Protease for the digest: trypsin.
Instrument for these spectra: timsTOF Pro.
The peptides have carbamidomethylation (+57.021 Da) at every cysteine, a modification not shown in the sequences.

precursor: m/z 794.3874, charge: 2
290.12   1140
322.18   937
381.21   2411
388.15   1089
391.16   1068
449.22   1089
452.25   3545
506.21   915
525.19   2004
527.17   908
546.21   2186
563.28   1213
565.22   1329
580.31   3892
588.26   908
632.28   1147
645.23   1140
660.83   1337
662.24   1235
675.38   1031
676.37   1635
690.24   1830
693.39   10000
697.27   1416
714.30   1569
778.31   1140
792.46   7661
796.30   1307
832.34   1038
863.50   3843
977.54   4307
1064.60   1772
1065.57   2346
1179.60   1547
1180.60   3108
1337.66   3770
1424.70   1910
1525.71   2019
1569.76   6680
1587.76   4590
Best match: YSGTDSNAVLQAFSK
Certainty: very strong
Also possible: none
Modifications: none | Theoretical neutral mass: 1586.7577 Da | Precursor error: +1.6 ppm | Intensity explained: 61% | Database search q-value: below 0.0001 | From protein: Uncharacterized protein LOC113039516 (LOC113039516, A0A6P6J0X9) | Position in protein: 41-55 | Measured neutral mass: 1586.760 Da | Residues the ladder does not order: G3-T4, D5-S6, F13-K15
Fragment assignments: [(381.21, "y3"), (452.25, "y4"), (580.31, "y5"), (693.39, "y6"), (792.46, "y7"), (863.50, "y8"), (977.54, "y9"), (1179.60, "y11"), (1337.66, "y13"), (1424.70, "y14"), (796.30, "b8"), (563.28, "y5-NH3"), (675.38, "y6-H2O"), (676.37, "y6-NH3"), (660.83, "y13-NH3++"), (290.12, "b3-H2O"), (391.16, "b4-H2O"), (778.31, "b8-H2O"), (1587.76, "prec")]